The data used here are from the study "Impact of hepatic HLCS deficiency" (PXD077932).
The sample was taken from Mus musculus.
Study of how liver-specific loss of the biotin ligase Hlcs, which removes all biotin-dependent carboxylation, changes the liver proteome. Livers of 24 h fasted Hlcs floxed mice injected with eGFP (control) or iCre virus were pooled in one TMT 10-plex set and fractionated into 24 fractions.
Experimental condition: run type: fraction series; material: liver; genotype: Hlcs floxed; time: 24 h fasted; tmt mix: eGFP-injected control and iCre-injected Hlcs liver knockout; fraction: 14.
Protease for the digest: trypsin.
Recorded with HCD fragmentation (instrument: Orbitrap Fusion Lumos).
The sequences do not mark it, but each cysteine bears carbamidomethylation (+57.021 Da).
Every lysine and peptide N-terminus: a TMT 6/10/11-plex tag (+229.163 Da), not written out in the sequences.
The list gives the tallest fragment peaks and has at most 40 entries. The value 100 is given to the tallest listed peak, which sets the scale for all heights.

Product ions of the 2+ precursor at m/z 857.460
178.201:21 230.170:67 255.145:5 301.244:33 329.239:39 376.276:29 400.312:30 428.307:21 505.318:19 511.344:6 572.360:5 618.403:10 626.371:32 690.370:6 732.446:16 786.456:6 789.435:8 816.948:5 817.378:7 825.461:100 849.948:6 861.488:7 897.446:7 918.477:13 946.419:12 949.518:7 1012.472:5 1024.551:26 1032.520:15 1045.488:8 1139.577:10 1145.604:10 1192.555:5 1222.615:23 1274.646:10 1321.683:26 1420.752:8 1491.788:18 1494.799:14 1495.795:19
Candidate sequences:
1. VVM[Oxidation]DYENLEK (prob. 0.99)
Formula: C70[13C]8H126N14[15N]2O24S
Monoisotopic mass: 1712.9061 Da
Share of listed intensity explained: 78%
Backbone bonds with an ion: 9 of 9
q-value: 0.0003
Neutral mass: 1712.905 Da
Order taken from the database: none
Fragment assignments: 230.170: cleaved tag; 301.244: a1; 329.239: b1; 376.276: y1; 400.312: a2; 428.307: b2; 505.318: y2; 511.344: b3-CH4SO; 618.403: y3; 626.371: b4-CH4SO; 690.370: b4; 732.446: y4; 789.435: b5-CH4SO; 825.461: prec-CH4SO^2; 861.488: y5; 918.477: b6-CH4SO; 1024.551: y6; 1032.520: b7-CH4SO; 1139.577: y7; 1145.604: b8-CH4SO; 1222.615: y8-CH4SO; 1274.646: b9-CH4SO; 1321.683: y9-CH4SO